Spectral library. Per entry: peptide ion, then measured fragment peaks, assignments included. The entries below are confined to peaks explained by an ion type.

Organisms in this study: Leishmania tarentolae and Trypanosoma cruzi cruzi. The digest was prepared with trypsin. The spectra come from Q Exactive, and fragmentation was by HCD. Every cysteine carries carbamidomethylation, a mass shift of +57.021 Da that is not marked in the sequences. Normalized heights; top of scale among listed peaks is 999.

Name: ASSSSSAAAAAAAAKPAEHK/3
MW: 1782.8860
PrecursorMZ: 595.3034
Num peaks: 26
129.10 419 y1-H2O
131.08 999 a2
141.07 224 b2-H2O
143.08 216 int. AA
147.08 403 int. SS-CO
147.11 157 y1
157.06 365 int. SS-H2O
159.08 859 b2
175.07 425 int. SS
214.12 218 int. AAA
228.10 709 b3-H2O
230.11 134 int. SAA
246.11 154 b3
284.17 410 y2
285.16 227 int. AAAA
301.15 158 int. SAAA
315.13 299 b4-H2O
563.30 130 y5-H2O
581.31 736 y5
709.40 171 y6
780.44 302 y7
851.48 412 y8
922.51 460 y9
993.55 452 y10
1064.59 278 y11
1135.63 229 y12
Estimated probability: 99%